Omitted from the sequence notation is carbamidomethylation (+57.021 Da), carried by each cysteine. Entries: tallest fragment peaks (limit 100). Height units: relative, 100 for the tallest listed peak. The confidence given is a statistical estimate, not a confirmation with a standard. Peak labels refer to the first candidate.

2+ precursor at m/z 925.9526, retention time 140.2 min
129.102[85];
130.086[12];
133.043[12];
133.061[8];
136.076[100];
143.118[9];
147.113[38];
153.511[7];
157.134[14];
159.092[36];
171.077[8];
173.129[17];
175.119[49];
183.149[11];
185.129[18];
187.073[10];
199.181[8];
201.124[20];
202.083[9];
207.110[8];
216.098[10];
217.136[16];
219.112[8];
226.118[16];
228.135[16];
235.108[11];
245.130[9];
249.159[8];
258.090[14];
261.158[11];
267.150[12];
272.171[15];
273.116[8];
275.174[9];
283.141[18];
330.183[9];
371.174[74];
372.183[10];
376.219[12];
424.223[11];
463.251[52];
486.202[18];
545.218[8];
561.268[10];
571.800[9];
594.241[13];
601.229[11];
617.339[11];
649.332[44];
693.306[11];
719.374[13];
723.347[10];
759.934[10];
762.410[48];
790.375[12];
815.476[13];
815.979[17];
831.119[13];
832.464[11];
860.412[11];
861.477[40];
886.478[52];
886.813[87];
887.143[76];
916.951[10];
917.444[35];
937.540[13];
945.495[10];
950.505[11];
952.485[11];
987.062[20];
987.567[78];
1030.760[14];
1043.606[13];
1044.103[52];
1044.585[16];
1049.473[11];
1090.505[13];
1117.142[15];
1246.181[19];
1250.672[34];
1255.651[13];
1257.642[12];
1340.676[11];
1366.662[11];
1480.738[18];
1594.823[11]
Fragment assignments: 147.11 = y(1)+ +K, 275.17 = y(3)+ +GA, 376.22 = y(4)+ +T, 463.25 = y(5)+ +S, 649.33 = y(6)+ +W, 762.41 = y(7)+ +L, 861.48 = y(8)+ +V, 1250.67 = y(11)+ +FEL, 1480.74 = y(13)+ +DD, 258.09 = b(2)+ +CP, 371.17 = b(3)+ +L, 486.20 = b(4)+ +D, 601.23 = b(5)+ +D, 129.10 = y(1)-H2O+, 130.09 = y(1)-NH3+, 201.12 = y(2)-NH3+, 617.34 = y(11)-NH3++, 133.04 = a(1)+, 916.95 = p-H2O++, 917.44 = p-NH3++, 159.09 = Imm-W
Potential peptides: {"CPLDDFELVLWSTGAK": "very high, 99%"}
PTMs: only the fixed ones
Monoisotopic mass: 1849.8920 Da
Error: -0.8 ppm
Backbone bonds with an ion: 11 of 15
Protein: DNA topoisomerase (NEMVEDRAFT_v1g182679, A7RW77)

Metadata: The specimen is from Nematostella vectensis. The proteins were cleaved with trypsin. For these measurements the instrument was Q Exactive and fragmentation was done by HCD.